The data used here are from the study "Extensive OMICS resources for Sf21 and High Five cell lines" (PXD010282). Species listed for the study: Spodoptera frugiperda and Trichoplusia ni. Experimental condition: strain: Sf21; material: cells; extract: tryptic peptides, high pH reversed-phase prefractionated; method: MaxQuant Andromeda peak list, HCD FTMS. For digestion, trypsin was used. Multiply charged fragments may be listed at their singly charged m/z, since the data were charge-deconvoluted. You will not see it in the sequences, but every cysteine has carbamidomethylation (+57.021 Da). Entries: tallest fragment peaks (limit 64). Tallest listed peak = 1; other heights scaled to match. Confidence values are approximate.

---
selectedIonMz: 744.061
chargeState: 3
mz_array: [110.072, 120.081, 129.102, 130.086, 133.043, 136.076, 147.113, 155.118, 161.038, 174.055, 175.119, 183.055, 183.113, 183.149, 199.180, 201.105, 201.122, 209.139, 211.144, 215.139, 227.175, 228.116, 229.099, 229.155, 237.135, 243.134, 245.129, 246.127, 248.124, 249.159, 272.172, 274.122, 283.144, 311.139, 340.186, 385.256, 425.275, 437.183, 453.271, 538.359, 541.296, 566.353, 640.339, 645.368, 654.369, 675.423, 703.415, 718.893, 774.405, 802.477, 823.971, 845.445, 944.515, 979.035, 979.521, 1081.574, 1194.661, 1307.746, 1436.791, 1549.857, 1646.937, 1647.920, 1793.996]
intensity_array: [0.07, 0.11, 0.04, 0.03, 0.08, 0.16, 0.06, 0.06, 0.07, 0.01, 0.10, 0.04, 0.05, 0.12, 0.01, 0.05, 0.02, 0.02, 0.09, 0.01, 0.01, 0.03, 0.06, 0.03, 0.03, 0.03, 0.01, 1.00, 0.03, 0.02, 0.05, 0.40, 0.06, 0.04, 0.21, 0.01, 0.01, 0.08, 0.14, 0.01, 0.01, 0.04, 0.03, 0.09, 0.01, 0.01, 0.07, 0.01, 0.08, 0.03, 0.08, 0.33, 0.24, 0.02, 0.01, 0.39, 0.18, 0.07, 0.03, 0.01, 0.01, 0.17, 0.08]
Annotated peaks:
- y(1), 175.119
- y(6), 645.368
- y(7), 774.405
- y(8), 845.445
- y(9), 944.515
- y(10), 1081.574
- y(10)^2, 541.296
- y(11), 1194.661
- y(12), 1307.746
- y(12)^2, 654.369
- y(13), 1436.791
- y(13)^2, 718.893
- y(14), 1549.857
- y(15), 1646.937
- y(15)^2, 823.971
- y(16), 1793.996
- y(17)^2, 979.035
- b(2), 274.122
- b(3), 437.183
- a(1), 133.043
- a(2), 246.127
- internal-PI-28, 183.149
- internal-LL-28, 199.180
- internal-HV-28, 209.139
- internal-PI, 211.144
- internal-LT, 215.139
- internal-LL, 227.175
- internal-HV, 237.135
- internal-IE, 243.134
- internal-FP, 245.129
- internal-YF-28, 283.144
- internal-YF, 311.139
- internal-PIE, 340.186
- internal-PIEL, 453.271
- internal-PIELL, 566.353
- internal-PIELLH, 703.415
- imm H, 110.072
- imm F, 120.081
- imm Y, 136.076
Ranking:
1) CIYFPIELLHVAEGQALTR (secure)
Chemical formula: C102H160N26O28S
Explained intensity: 83%
Bonds covered: 13 of 18
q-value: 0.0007
Residues the ladder does not order: C1-I2, G14-T18